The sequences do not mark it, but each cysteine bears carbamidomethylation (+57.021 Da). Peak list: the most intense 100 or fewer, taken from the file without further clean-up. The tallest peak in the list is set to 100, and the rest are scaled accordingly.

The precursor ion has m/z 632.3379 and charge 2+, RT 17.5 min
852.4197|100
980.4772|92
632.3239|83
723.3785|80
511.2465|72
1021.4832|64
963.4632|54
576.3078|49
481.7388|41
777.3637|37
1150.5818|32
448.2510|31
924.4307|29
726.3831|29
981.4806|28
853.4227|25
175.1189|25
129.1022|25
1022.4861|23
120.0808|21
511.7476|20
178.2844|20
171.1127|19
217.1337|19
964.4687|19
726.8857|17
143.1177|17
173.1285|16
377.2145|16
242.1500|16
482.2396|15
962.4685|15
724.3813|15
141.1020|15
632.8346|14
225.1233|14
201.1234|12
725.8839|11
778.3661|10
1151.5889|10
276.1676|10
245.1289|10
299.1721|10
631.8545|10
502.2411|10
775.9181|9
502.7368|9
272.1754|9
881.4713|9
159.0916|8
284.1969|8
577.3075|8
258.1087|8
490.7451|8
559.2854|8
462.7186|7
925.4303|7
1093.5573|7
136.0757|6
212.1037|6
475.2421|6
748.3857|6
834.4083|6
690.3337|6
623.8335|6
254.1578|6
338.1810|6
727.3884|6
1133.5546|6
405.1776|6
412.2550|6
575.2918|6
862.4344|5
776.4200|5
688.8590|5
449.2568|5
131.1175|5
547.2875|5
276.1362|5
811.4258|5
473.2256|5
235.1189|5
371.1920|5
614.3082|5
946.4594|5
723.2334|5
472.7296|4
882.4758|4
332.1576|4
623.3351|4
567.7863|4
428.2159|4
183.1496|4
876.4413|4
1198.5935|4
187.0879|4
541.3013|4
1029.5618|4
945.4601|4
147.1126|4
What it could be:
#1 LGIQEFQATTR (prob. 99%)
Formula: C55H90N16O18
Calculated mass: 1262.6619 Da
Error: -0.5 ppm
Source protein: Synaptonemal complex protein 2 (Sycp2, Q9CUU3)
Position in protein: 866-876
Species: Mus musculus
Precursor neutral mass: 1262.661 Da
Marked peaks: 175.12 = y1, 276.17 = y2, 377.21 = y3, 448.25 = y4, 576.31 = y5, 723.38 = y6, 852.42 = y7, 980.48 = y8, 490.75 = y8 2+, 1093.56 = y9, 547.29 = y9 2+, 1150.58 = y10, 171.11 = b2, 284.20 = b3, 412.26 = b4, 541.30 = b5, 559.29 = y5-NH3, 834.41 = y7-H2O, 962.47 = y8-H2O, 481.74 = y8-H2O 2+, 1133.55 = y10-NH3, 143.12 = a2, 623.34 = prec-H2O 2+, 242.15 = IQ internal, 258.11 = QE internal, 276.14 = FQ internal, 299.17 = GIQ internal, 371.19 = IQE internal, 405.18 = QEF internal, 428.22 = GIQE internal, 120.08 = immonium F, 449.26 = y4 isotope, 482.24 = y8-H2O 2+ isotope, 577.31 = y5 isotope, 623.83 = prec-H2O 2+ isotope, 724.38 = y6 isotope, 853.42 = y7 isotope, 981.48 = y8 isotope, 1151.59 = y10 isotope

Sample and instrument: The analysed material came from Mus musculus. Adult mouse testis lysate in nondenaturing buffer; IP with anti-SMG6, anti-SMG7 or rabbit IgG on Dynabeads Protein G; washed; nanoLC (C18, 30 min gradient) Orbitrap MS with HCD data-dependent acquisition. Conditions of this sample: material: chromatoid body from testis; genotype: control (Smg6 floxed, Ngn3-Cre negative); extract: DDX4 immunoprecipitation (chromatoid body isolation). Peptides were produced with trypsin as the protease. Peptides were fragmented with HCD and the spectra were recorded on LTQ Orbitrap Elite.